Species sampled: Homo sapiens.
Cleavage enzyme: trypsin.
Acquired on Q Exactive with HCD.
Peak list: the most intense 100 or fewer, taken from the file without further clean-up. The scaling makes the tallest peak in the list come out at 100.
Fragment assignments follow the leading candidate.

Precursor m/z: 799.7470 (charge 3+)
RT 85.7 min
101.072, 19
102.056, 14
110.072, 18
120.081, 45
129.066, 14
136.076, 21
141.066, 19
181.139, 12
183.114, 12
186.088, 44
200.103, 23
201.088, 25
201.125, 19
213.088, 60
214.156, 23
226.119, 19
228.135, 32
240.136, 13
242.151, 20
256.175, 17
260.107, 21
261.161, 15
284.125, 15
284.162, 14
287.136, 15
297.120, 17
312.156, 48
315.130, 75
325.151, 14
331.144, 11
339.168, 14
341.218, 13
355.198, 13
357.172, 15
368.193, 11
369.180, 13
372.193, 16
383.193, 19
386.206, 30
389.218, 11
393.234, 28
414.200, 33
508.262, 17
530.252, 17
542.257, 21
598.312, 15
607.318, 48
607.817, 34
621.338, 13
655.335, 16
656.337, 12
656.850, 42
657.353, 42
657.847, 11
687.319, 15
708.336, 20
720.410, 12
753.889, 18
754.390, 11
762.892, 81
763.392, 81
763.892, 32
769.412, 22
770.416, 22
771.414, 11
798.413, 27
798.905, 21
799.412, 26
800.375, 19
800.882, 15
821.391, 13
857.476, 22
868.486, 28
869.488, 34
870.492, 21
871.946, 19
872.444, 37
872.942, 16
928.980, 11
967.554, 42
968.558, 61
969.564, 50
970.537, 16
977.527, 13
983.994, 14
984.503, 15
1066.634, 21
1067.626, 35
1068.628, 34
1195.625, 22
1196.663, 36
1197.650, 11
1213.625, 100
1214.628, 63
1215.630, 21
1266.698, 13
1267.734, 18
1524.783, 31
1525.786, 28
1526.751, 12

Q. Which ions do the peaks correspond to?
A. 256.175 = y2 +TK(+8), 393.234 = y3 +H, 508.262 = y4 +D, 621.338 = y5 +I, 720.410 = y6 +V, 857.476 = y7 +H, 1213.625 = y10 +PQM, 607.318 = y10^2+, 656.850 = y11^2+ +V, 1524.783 = y13 +PD, 762.892 = y13^2+, 871.946 = y15^2+ +FA, 186.088 = b3 +GGA, 315.130 = b4 +E, 414.200 = b5 +V, 542.257 = b6 +Q, 655.335 = b7 +I, 1195.625 = y10-H2O, 598.312 = y10-H2O^2+, 753.889 = y13-H2O^2+, 983.994 = y17-NH3^2+, 297.120 = b4-H2O, 287.136 = a4, 386.206 = a5, 284.125 = APD internal, 312.156 = PDV internal, 341.218 = VQI internal, 383.193 = APDV internal, 389.218 = QIF internal, 101.072 = Q immonium, 102.056 = E immonium, 110.072 = H immonium, 120.081 = F immonium, 607.817 = y10^2+ isotope, 656.337 = b7 isotope, 657.353 = y11^2+ isotope, 754.390 = y13-H2O^2+ isotope, 763.392 = y13^2+ isotope, 763.892 = y13^2+ 2nd isotope, 872.444 = y15^2+ isotope, 872.942 = y15^2+ 2nd isotope, 984.503 = y17-NH3^2+ isotope, 1214.628 = y10 isotope, 1215.630 = y10 2nd isotope, 1525.786 = y13 isotope

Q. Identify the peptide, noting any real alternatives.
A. GGAEVQIFAPDVPQMHVIDHTK(+8) (near certain, 99%)

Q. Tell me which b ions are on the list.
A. b3, b4, b5, b6 and b7.